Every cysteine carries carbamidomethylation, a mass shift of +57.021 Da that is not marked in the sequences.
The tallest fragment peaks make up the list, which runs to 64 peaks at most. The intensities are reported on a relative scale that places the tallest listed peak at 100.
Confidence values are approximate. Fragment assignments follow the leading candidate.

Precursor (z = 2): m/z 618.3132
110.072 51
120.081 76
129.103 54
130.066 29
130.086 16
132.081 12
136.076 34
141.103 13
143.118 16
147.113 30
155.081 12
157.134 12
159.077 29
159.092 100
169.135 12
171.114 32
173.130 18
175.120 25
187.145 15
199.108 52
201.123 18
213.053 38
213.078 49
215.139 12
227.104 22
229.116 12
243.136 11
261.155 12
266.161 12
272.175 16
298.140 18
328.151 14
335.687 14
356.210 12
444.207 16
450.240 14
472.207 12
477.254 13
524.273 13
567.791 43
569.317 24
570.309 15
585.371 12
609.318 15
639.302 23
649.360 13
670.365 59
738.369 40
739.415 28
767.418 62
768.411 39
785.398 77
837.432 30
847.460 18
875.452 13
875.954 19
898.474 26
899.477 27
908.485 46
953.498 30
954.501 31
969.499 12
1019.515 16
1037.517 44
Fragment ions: y1+ +K 147.11; y4+ +EFT 524.27; y5+ +D 639.30; y6+ +V 738.37; y7+ +V 837.43; y8+ +A 908.49; y9+ +E 1037.52; y10++ +P 567.79; b2+ +TP 199.11; b3+ +E 328.15; y1-H2O+ 129.10; y1-NH3+ 130.09; y9-H2O+ 1019.52; a2+ 171.11; int(PEA) 298.14; imm F 120.08
Top hit: TPEAVVDEFTK
ID confidence: 99%
PTMs: none
Calculated mass: 1234.6081 Da
Precursor mass error: +3.0 ppm
Explained intensity: 32%
Bonds covered: 8 of 10
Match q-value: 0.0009
From protein: Sucrase-isomaltase, intestinal (si, A0AC58HWA7)
Position in protein: 318-328
Species: Danio rerio
Peptide ends: one end was not made by the enzyme

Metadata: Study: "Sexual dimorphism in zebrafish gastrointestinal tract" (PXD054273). The sample was sourced from Danio rerio. Recorded for this sample: material: gastrointestinal tract. Digestion enzyme: trypsin. Acquisition details: instrument Q Exactive HF, fragmentation HCD.